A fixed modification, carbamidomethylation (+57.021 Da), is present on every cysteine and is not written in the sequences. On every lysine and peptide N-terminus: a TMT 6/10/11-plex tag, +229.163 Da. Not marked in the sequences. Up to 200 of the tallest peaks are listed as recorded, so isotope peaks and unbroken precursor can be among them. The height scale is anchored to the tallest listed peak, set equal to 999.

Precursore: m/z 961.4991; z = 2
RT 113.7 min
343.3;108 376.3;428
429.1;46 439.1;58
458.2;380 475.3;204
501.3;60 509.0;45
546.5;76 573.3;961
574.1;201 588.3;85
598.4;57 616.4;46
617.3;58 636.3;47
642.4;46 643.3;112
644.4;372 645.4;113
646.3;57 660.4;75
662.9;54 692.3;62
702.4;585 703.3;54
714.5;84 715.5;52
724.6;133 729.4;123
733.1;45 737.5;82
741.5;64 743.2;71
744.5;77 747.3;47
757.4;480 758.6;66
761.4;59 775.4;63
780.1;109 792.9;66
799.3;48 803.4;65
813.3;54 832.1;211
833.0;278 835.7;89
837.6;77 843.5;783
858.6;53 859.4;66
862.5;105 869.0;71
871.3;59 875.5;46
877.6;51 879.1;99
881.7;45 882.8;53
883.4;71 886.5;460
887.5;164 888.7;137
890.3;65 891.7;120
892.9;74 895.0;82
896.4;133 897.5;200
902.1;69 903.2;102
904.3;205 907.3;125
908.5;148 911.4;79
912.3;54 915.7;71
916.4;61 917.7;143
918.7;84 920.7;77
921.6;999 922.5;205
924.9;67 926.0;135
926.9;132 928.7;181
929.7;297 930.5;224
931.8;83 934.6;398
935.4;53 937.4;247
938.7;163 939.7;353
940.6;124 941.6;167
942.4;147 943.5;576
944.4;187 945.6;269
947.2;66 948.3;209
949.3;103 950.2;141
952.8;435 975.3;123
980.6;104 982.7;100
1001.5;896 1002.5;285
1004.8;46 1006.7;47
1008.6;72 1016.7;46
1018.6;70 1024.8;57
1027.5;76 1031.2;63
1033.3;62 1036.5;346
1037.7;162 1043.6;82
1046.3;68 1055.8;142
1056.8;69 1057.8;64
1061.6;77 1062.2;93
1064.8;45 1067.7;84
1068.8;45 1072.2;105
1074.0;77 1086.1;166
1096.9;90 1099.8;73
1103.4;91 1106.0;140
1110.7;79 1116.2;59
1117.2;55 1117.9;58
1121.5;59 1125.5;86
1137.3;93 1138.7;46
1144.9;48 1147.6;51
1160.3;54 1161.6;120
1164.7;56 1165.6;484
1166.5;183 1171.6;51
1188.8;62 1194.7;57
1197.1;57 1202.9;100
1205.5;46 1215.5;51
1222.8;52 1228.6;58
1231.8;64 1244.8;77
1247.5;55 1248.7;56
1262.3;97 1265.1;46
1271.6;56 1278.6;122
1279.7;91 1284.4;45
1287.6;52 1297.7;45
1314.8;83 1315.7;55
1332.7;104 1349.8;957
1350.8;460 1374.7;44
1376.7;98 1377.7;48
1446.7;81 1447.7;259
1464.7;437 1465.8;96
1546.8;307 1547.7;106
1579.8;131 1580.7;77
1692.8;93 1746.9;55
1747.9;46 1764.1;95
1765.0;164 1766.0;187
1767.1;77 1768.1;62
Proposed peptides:
* LDDAIEDCTNAVK (confident, 99%)
PTMs: only the fixed ones
Molecular formula: C75[13C]8H138N18[15N]2O29S
Calculated monoisotopic mass: 1920.9868 Da
Precursor mass error: -1.7 ppm
Backbone bonds with an ion: 12 of 12
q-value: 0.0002
Protein: DnaJ homolog subfamily C member 7 (DNAJC7, Q99615)
Neutral mass: 1920.984 Da
What each peak is: 921.6 is y6+ | 573.3 is b3+ | 1349.8 is y10+ | 1001.5 is b7+ | 1165.6 is y8+ | 757.4 is b5+ | 886.5 is b6+ | 1350.8 is y10+ iso1 | 1464.7 is y11+ | 952.8 is precursor-H2O++ | 376.3 is y1+ | 458.2 is b2+ | 644.4 is b4+ | 1036.5 is y7+ | 1546.8 is b12+ | 1002.5 is b7+ iso1 | 1447.7 is b11+ or y11-NH3+ | 922.5 is y6+ iso1 | 475.3 is y2+ | 574.1 is b3+ iso1 | 1166.5 is y8+ iso1 | 887.5 is b6+ iso1 | 1037.7 is y7+ iso1 | 1579.8 is y12+ | 729.4 is a5+ | 1278.6 is y9+ | 1161.6 is b8+ | 645.4 is b4+ iso1 | 343.3 is b1+ | 1547.7 is b12+ iso1 | 1332.7 is y10-NH3+ | 1376.7 is b10+ | 1465.8 is y11+ iso1 | 1279.7 is y9+ iso1 | 1446.7 is y11-H2O+ | 744.5 is y5-NH3+ | 1580.7 is y12+ iso1 | 546.5 is y3+ | 660.4 is y4+ | 758.6 is b5+ iso1 | 761.4 is y5+ | 1147.6 is y8-H2O+ | 1377.7 is b10+ iso1 | 642.4 is y4-H2O+ | 616.4 is a4+

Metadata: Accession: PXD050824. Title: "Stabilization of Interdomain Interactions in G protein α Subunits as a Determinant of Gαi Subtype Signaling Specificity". Species sampled: Homo sapiens. The digestion used trypsin. Instrument: Orbitrap Fusion; fragmentation: CID. Fragment masses are of low resolution, good to about 0.5 m/z.